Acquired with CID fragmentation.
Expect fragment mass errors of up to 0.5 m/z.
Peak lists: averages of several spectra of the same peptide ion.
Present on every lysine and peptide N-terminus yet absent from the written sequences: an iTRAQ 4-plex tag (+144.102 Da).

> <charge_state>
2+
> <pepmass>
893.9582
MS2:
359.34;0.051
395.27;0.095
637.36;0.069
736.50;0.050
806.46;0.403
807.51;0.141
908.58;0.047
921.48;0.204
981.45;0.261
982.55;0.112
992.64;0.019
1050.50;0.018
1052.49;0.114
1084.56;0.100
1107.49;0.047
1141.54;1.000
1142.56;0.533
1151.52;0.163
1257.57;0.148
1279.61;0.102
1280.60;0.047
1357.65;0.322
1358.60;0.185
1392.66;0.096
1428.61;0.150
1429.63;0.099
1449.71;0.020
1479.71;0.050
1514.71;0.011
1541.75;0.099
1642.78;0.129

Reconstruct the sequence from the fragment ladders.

From precursor m/z 893.9582 and charge 2+, the neutral mass comes to 1785.902 Da.

With water plus a proton (19.018) as the starting point, the y ladder from the C-terminus reads:
y(n) 395.27: +376.25 = a gap of unknown composition
y(n) 806.46: +411.19 = a gap of unknown composition
y(n) 921.48: +115.02 = D
y(n) 1084.56: +163.08 = Y
y(n) 1141.54: +56.98 = G
y(n) 1357.65: +216.11 = tentatively C + L/I, or D + T, or E + S, order unknown
y(n) 1428.61: +70.96 = A
y(n) 1541.75: +113.14 = L/I
From: last y ion; to: whole peptide (MH+); difference: 245.16 = T with the terminal +144.10

b series, N-terminal end first, starting from the mass of a proton (1.007):
b2 359.34: +358.33 = tentatively D + V, or L/I + T, after taking off the terminal +144.10, order unknown
b(n) 981.45: +622.11 = a gap of unknown composition
b(n) 1052.49: +71.04 = A
b(n) 1151.52: +99.03 = V
b(n) 1279.61: +128.09 = Q
b(n) 1392.66: +113.05 = L/I
b(n) 1449.71: +57.05 = G
Delta mass, final b ion to full peptide (MH+ minus water): 319.19 = tentatively R + Y, order unknown

The steps fix TLA[216.11 Da]GYDAVQLG[319.19 Da], where a mass stands for residues that they leave open. Each L may be isoleucine.

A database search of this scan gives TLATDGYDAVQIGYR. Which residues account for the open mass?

TD accounts for the 216.11 gap (calc. 216.075).
YR accounts for the 319.19 gap (calc. 319.164).
Peptide mass: 1785.902 Da (calculated).

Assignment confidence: 99%
Explained peaks:
395.27  y3
806.46  y7
921.48  y8
1084.56  y9
1141.54  y10
1357.65  y12
1428.61  y13
1541.75  y14
359.34  b2
981.45  b8
1052.49  b9
1151.52  b10
1279.61  b11
1392.66  b12
1449.71  b13
807.51  y7 iso1
982.55  b8 iso1
1142.56  y10 iso1
1280.60  b11 iso1
1358.60  y12 iso1
1429.63  y13 iso1